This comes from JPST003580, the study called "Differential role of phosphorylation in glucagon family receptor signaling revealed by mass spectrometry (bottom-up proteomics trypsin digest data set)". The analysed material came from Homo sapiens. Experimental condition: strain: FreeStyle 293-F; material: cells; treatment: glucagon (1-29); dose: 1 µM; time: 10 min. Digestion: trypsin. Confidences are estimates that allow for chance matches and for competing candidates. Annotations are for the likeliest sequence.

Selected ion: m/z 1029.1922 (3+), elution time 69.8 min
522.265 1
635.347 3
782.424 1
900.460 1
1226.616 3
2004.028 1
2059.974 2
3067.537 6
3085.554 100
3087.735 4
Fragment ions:
b(5)	522.265
b(6)	635.347
b(7)	782.424
y(17)	2004.028
parent	3085.554
Matches:
  EAALHIFWNFPGIFGNQQQHYLDVIK (confidence 0.60)
Measured neutral mass: 3084.555 Da